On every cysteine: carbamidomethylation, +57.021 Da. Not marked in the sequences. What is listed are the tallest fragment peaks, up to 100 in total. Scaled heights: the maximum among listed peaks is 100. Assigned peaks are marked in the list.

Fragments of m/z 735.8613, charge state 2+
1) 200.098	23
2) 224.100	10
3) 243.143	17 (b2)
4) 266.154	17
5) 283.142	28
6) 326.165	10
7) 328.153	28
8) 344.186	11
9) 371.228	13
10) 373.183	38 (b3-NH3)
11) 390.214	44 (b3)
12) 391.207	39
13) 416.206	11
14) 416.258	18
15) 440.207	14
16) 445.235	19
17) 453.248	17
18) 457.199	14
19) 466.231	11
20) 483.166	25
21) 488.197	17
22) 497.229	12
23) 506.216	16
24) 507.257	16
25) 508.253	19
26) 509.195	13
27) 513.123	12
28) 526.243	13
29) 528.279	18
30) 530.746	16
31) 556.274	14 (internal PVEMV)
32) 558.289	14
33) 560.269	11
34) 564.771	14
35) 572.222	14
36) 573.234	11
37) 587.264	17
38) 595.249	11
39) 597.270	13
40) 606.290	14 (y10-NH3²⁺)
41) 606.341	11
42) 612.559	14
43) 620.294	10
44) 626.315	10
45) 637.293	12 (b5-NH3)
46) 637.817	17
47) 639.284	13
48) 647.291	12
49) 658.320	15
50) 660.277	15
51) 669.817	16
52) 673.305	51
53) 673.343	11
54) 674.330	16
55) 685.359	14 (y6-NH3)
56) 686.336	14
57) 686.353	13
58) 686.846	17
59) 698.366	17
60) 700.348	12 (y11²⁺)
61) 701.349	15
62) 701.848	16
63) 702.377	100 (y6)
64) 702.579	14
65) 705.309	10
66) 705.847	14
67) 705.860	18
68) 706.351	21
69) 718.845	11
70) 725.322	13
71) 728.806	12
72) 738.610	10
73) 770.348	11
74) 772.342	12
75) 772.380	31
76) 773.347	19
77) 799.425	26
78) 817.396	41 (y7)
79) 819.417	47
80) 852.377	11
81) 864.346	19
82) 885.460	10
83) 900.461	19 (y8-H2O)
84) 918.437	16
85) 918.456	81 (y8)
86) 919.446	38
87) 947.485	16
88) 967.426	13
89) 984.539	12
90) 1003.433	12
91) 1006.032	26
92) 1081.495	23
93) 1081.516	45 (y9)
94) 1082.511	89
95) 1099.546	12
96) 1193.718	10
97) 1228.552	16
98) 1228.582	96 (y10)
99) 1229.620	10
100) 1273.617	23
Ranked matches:
- AK(carb)FYTDPVEMVK - weak, 40%
Measured neutral mass: 1469.708 Da

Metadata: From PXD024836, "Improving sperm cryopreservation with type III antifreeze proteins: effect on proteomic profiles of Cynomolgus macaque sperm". Experimental condition: organism: Macaca fascicularis; material: sperm. Enzyme used for proteolysis: trypsin. Measured on timsTOF Pro.